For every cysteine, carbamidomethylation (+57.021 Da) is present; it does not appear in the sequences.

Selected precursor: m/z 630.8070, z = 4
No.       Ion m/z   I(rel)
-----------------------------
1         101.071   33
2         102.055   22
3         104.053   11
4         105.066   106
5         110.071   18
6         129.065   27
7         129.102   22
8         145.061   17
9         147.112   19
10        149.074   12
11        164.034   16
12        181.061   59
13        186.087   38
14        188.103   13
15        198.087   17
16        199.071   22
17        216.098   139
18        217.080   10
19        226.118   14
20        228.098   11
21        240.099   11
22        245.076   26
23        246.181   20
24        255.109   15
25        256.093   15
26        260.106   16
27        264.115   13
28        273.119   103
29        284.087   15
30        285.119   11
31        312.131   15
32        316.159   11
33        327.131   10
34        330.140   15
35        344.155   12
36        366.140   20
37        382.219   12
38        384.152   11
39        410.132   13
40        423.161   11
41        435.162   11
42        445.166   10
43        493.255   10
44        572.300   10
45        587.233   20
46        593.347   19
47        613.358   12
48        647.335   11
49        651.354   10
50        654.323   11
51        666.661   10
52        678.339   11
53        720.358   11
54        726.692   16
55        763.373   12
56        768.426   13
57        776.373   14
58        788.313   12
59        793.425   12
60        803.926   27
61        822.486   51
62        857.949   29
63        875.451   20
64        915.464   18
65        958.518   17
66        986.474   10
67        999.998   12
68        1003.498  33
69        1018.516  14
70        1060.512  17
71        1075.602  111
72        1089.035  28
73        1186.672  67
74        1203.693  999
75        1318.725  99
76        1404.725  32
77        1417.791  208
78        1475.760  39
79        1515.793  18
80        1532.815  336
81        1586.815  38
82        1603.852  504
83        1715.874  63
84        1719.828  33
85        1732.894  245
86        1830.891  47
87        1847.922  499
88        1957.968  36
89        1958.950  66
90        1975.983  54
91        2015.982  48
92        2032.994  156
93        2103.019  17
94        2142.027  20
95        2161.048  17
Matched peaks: 1203.69: y10 | 1603.85: y14 | 1847.92: y16 | 1532.82: y13 | 1732.89: y15 | 1417.79: y12 | 2032.99: y18 | 216.10: b2 | 273.12: b3 | 1318.73: y11 | 1186.67: y10-NH3 | 1958.95: y17-NH3 | 1715.87: y15-NH3 | 1975.98: y17 | 822.49: y7 | 2015.98: y18-NH3 | 1830.89: y16-NH3 | 1586.82: y14-NH3 | 186.09: QG internal | 1957.97: y17-H2O | 101.07: immonium Q | 857.95: y15-H2O^2+ | 1089.04: y20^2+ | 129.07: GA internal | 245.08: DE internal | 199.07: b2-NH3 | 129.10: y1-H2O | 102.06: immonium E | 246.18: y2 | 147.11: y1 | 593.35: y10-H2O^2+ | 1515.79: y13-NH3 | 915.46: y16-H2O^2+ | 2103.02: y19-NH3 | 145.06: GS internal | 198.09: b2-H2O | 1060.51: y19^2+ | 256.09: b3-NH3 | 255.11: b3-H2O | 330.14: GSGQ internal | 226.12: PQ internal | 188.10: a2 | 344.16: b4 | 788.31: b9 | 793.43: y14-H2O^2+ | 382.22: PQR internal | 384.15: b5-NH3 | 316.16: a4 | 678.34: y18^3+ | 651.35: y11-NH3^2+ | 327.13: b4-NH3 | 217.08: DE-CO internal
Leading candidate: SQGAGSGQDEADVDPQRPPRPEVK [99%]
PTMs: none
Chemical formula: C103H166N34O40
Mass error: -0.5 ppm
Measured neutral mass: 2519.199 Da
Residues whose order the peaks leave open: S1-Q2, P15-R17, P18-E22

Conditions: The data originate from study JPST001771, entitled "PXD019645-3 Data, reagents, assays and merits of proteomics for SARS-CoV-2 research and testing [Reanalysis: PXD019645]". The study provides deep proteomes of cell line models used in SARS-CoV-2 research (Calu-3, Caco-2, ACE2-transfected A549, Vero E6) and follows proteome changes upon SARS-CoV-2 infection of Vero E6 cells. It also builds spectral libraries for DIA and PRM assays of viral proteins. Sample conditions: material: cells. Proteins were subjected to digestion with trypsin. Spectrometer: Orbitrap Fusion Lumos.